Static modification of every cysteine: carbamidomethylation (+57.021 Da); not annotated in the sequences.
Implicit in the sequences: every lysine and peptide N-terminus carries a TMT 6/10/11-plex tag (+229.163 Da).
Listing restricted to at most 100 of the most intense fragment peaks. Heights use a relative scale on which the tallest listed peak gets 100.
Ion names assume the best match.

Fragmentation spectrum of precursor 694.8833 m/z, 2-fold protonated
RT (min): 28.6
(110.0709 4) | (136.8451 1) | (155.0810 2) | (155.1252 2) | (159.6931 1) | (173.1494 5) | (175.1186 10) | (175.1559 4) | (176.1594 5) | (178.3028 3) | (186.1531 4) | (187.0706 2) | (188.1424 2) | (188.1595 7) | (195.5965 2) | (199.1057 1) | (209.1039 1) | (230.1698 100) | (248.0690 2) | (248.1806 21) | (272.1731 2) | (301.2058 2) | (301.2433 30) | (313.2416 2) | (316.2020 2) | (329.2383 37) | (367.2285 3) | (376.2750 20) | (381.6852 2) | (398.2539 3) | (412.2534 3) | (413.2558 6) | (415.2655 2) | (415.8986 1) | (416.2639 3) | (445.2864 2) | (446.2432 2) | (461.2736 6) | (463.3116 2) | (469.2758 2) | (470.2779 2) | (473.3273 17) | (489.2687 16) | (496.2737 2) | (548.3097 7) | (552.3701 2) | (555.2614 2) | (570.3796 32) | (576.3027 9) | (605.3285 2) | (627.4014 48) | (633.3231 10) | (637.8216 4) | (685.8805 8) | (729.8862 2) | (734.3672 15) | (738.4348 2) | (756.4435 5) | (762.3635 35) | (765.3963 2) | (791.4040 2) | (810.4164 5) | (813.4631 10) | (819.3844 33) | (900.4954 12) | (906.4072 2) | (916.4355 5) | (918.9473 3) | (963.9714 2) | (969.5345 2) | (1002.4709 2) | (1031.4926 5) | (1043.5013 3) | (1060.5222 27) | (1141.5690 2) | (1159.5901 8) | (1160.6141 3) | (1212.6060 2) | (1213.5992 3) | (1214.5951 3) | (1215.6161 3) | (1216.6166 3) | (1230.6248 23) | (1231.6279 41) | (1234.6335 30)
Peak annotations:
m/z 376.2750: y(1) +K
m/z 473.3273: y(2) +P
m/z 570.3796: y(3) +P
m/z 627.4014: y(4) +G
m/z 756.4435: y(5) +E
m/z 813.4631: y(6) +G
m/z 900.4954: y(7) +S
m/z 1060.5222: y(8) +C
m/z 329.2383: b(1) +V
m/z 489.2687: b(2) +C
m/z 576.3027: b(3) +S
m/z 633.3231: b(4) +G
m/z 762.3635: b(5) +E
m/z 819.3844: b(6) +G
m/z 916.4355: b(7) +P
m/z 552.3701: y(3)-H2O
m/z 738.4348: y(5)-H2O
m/z 1043.5013: y(8)-NH3
m/z 301.2433: a(1)
m/z 461.2736: a(2)
m/z 548.3097: a(3)
m/z 605.3285: a(4)
m/z 734.3672: a(5)
m/z 685.8805: parent-H2O²⁺
m/z 155.0810: GP internal
m/z 187.0706: GE internal
m/z 248.0690: CS internal
m/z 230.1698: tag ion
Best candidate: VCSGEGPPK
Estimated confidence: 0.99
Chemical formula: C54[13C]8H103N13[15N]2O18S
Error: -1.1 ppm
Matched intensity: 65%
Bonds covered: 8 of 8

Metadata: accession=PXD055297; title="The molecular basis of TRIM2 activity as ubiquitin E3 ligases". The study covers Homo sapiens and Mus musculus. Digestion enzyme: trypsin. Fragmented by HCD.